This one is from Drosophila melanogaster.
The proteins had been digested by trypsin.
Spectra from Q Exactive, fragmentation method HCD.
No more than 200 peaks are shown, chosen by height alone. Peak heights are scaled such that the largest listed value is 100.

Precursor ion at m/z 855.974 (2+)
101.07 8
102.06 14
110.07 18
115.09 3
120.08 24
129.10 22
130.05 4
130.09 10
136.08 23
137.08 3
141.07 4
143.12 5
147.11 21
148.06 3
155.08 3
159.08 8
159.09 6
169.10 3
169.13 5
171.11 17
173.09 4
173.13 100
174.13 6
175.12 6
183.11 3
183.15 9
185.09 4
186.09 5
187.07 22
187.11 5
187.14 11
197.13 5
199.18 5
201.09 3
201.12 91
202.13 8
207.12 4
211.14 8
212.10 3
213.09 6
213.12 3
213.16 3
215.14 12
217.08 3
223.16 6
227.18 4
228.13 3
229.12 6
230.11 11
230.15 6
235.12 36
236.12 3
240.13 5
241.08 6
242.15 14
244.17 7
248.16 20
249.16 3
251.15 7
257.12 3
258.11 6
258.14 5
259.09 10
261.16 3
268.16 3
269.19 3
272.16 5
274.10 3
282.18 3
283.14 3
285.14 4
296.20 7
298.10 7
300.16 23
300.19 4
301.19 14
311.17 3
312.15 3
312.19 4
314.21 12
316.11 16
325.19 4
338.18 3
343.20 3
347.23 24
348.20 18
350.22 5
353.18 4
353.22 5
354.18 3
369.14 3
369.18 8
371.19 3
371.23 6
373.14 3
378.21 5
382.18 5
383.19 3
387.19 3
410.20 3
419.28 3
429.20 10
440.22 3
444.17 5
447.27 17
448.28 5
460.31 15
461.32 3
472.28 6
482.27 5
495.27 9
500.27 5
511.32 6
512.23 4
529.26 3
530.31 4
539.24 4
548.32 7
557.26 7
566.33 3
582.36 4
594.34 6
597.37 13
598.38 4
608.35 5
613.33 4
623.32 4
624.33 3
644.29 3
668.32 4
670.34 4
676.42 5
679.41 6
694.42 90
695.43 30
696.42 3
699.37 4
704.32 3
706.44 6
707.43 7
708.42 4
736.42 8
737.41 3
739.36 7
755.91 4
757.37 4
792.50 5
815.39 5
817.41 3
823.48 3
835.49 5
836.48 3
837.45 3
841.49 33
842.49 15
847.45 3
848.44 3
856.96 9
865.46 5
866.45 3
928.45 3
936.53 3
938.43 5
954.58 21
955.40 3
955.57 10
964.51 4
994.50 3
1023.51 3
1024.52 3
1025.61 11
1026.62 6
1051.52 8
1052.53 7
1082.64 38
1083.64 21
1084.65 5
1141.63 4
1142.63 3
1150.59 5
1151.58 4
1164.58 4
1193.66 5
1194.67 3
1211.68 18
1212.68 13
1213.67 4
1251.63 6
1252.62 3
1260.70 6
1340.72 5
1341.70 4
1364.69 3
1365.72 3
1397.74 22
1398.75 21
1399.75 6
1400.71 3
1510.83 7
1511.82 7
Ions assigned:
- 102.06: imm(E)
- 110.07: imm(H)
- 120.08: imm(F)
- 129.10: y1-H2O
- 130.09: y1-NH3
- 143.12: int(LG-CO)
- 147.11: y1
- 159.08: int(GE-CO)
- 171.11: int(LG)
- 173.13: a2
- 174.13: a2 iso1
- 183.11: b2-H2O
- 187.07: int(GE)
- 199.18: int(IL-CO)
- 201.12: b2
- 202.13: b2 iso1
- 207.12: int(PH-CO)
- 213.16: int(IV)
- 223.16: int(HI-CO)
- 227.18: int(IL)
- 230.15: y2-H2O
- 235.12: int(PH)
- 236.12: int(PH) iso1
- 241.08: int(EE-H2O)
- 242.15: int(GAL)
- 248.16: y2
- 249.16: y2 iso1
- 251.15: int(HI)
- 258.11: int(EGA)
- 259.09: int(EE)
- 261.16: int(LF)
- 296.20: b3-H2O
- 298.10: int(GEE-H2O)
- 300.16: int(LGE)
- 314.21: b3
- 316.11: int(GEE)
- 347.23: y3
- 348.20: int(PHI)
- 350.22: int(HIV)
- 353.22: b4-H2O
- 371.19: int(EGAL)
- 371.23: b4
- 373.14: int(GEEG)
- 382.18: int(FPH)
- 429.20: int(LGEE)
- 447.27: int(PHIV)
- 448.28: int(PHIV) iso1
- 460.31: y4
- 461.32: y4 iso1
- 472.28: a5
- 495.27: int(LFPH)
- 500.27: b5
- 548.32: int(PHIVT)
- 597.37: y5
- 598.38: y5 iso1
- 668.32: b7-H2O
- 676.42: y6-H2O
- 694.42: y6
- 695.43: y6 iso1
- 699.37: y13++
- 739.36: b8-H2O
- 755.91: y14++
- 757.37: b8
- 823.48: y7-H2O
- 841.49: y7
- 842.49: y7 iso1
- 954.58: y8
- 955.57: y8 iso1
- 1025.61: y9
- 1026.62: y9 iso1
- 1082.64: y10
- 1083.64: y10 iso1
- 1084.65: y10 iso2
- 1193.66: y11-H2O
- 1194.67: y11-H2O iso1
- 1211.68: y11
- 1212.68: y11 iso1
- 1251.63: b12
- 1340.72: y12
- 1397.74: y13
- 1398.75: y13 iso1
- 1399.75: y13 iso2
- 1510.83: y14
- 1511.82: y14 iso1
Best match: SILGEEGALFPHIVTK, secure
Matched intensity: 68% | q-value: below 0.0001 | Neutral mass: 1709.933 Da